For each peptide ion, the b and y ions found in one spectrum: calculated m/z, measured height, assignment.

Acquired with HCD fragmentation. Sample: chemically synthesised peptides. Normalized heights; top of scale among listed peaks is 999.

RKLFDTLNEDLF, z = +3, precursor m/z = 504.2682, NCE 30
143.105 / 40 <b2^2>, 166.086 / 859 <y1>, 279.170 / 80 <y2>
285.203 / 30 <b2>, 330.695 / 10 <b5^2>, 381.219 / 60 <b6^2>
398.287 / 50 <b3>, 437.761 / 60 <b7^2>, 494.782 / 150 <b8^2>
559.304 / 160 <b9^2>, 616.817 / 999 <b10^2>, 660.383 / 100 <b5>
673.359 / 30 <b11^2>, 761.430 / 70 <b6>, 874.515 / 140 <b7>
988.557 / 40 <b8>, 1232.627 / 120 <b10>

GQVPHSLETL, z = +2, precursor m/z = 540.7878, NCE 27
132.102 / 360 <y1>, 186.087 / 999 <b2>, 233.150 / 639 <y2>
285.156 / 260 <b3>, 362.192 / 30 <y3>, 382.208 / 10 <b4>
424.717 / 30 <b8^2>, 448.248 / 30 <y8^2>, 475.241 / 120 <b9^2>
519.267 / 30 <b5>, 562.308 / 20 <y5>, 606.299 / 40 <b6>
699.367 / 100 <y6>, 719.383 / 150 <b7>, 796.420 / 819 <y7>
848.426 / 669 <b8>, 895.488 / 450 <y8>, 949.474 / 410 <b9>

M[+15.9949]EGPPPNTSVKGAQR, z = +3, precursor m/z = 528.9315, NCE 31
175.119 / 40 <y1>, 277.085 / 400 <b2>, 280.169 / 40 <y5^2>
329.703 / 10 <y6^2>, 334.107 / 210 <b3>, 373.219 / 20 <y7^2>
374.215 / 10 <y3>, 423.743 / 30 <y8^2>, 431.159 / 10 <b4>
431.236 / 160 <y4>, 480.765 / 20 <y9^2>, 559.331 / 130 <y5>
577.817 / 999 <y11^2>, 626.344 / 979 <y12^2>, 654.855 / 769 <y13^2>
658.399 / 40 <y6>, 719.376 / 90 <y14^2>, 745.432 / 50 <y7>
846.479 / 30 <y8>, 960.522 / 20 <y9>, 1057.575 / 150 <y10>
1154.628 / 150 <y11>

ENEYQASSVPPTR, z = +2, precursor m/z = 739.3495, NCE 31
175.119 / 50 <y1>, 244.093 / 120 <b2>, 373.135 / 120 <b3>
373.219 / 60 <y3>, 470.272 / 999 <y4>, 536.199 / 20 <b4>
569.341 / 70 <y5>, 656.373 / 120 <y6>, 664.257 / 20 <b5>
735.294 / 20 <b6>, 743.405 / 310 <y7>, 814.442 / 410 <y8>
942.500 / 240 <y9>, 1105.564 / 140 <y10>, 1234.606 / 50 <y11>

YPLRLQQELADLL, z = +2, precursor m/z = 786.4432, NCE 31
132.102 / 50 <y1>, 245.186 / 240 <y2>, 261.123 / 40 <b2>
360.213 / 20 <y3>, 374.207 / 20 <b3>, 386.229 / 10 <b6^2>
431.250 / 20 <y4>, 450.259 / 60 <b7^2>, 514.780 / 470 <b8^2>
530.309 / 70 <b4>, 571.322 / 240 <b9^2>, 606.840 / 110 <b10^2>
643.393 / 50 <b5>, 664.354 / 999 <b11^2>, 720.896 / 40 <b12^2>
771.451 / 160 <b6>, 899.510 / 130 <b7>, 1028.552 / 280 <b8>
1141.636 / 140 <b9>, 1198.679 / 10 <y10>, 1212.674 / 150 <b10>
1311.763 / 10 <y11>, 1327.700 / 450 <b11>, 1440.785 / 30 <b12>

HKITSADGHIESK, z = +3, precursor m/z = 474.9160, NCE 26
147.113 / 30 <y1>, 234.145 / 210 <y2>, 266.161 / 100 <b2>
307.169 / 20 <y5^2>, 319.685 / 10 <b6^2>, 335.680 / 210 <y6^2>
363.187 / 30 <y3>, 377.198 / 100 <b7^2>, 379.245 / 30 <b3>
393.193 / 30 <y7^2>, 428.712 / 30 <y8^2>, 472.228 / 50 <y9^2>
474.238 / 999 <b9^2>, 476.271 / 60 <y4>, 522.751 / 90 <y10^2>
530.780 / 80 <b10^2>, 579.293 / 230 <y11^2>, 595.302 / 320 <b11^2>
613.330 / 30 <y5>, 638.818 / 80 <b12^2>, 643.341 / 150 <y12^2>
670.352 / 60 <y6>, 753.389 / 90 <b7>, 785.379 / 70 <y7>
810.410 / 30 <b8>, 856.416 / 30 <y8>, 943.448 / 50 <y9>
1044.496 / 30 <y10>